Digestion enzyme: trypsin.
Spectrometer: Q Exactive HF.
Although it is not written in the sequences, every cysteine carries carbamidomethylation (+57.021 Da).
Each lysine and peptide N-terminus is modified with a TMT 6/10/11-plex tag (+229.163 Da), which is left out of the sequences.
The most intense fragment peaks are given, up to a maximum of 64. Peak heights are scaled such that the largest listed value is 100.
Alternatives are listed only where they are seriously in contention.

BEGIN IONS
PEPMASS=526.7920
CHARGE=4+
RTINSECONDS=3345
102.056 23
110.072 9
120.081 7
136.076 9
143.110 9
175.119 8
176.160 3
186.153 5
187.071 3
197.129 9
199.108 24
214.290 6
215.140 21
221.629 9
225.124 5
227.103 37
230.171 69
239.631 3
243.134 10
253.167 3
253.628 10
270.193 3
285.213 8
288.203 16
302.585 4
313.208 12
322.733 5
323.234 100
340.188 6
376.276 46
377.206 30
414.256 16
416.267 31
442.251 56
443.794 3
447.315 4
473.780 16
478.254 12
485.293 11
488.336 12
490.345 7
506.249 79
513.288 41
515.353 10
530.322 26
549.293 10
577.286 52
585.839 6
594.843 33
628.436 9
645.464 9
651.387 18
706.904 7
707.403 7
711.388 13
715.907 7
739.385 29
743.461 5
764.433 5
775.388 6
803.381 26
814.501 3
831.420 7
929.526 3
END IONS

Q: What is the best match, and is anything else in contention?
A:
1. M[Oxidation]EAPEIELDADLRK | 0.99

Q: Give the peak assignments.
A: 376.276 -> y1 +K; 645.464 -> y3 +LR; 323.234 -> y3²⁺; 416.267 -> y5²⁺ +AD; 473.780 -> y6²⁺ +D; 530.322 -> y7²⁺ +L; 594.843 -> y8²⁺ +E; 651.387 -> y9²⁺ +I; 715.907 -> y10²⁺ +E; 764.433 -> y11²⁺ +P; 377.206 -> b1 +M[Oxidation]; 506.249 -> b2 +E; 577.286 -> b3 +A; 803.381 -> b5 +PE; 515.353 -> y2-NH3; 628.436 -> y3-NH3; 743.461 -> y4-NH3; 814.501 -> y5-NH3; 929.526 -> y6-NH3; 585.839 -> y8-H2O²⁺; 706.904 -> y10-H2O²⁺; 442.251 -> b2-CH4SO; 513.288 -> b3-CH4SO; 739.385 -> b5-CH4SO; 478.254 -> a2; 549.293 -> a3; 775.388 -> a5; 187.071 -> internal DA; 199.108 -> internal PE-CO; 215.140 -> internal EI-CO; 225.124 -> internal EI-H2O; 227.103 -> internal PE; 243.134 -> internal EI; 270.193 -> internal LR; 340.188 -> internal PEI; 102.056 -> immonium E; 230.171 -> cleaved tag; 707.403 -> y10-H2O²⁺ M+1

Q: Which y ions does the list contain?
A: y1, y3, y5, y6, y7, y8, y9, y10 and y11.

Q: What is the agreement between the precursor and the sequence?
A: The calculated m/z is 526.7895, so the error is +4.8 ppm.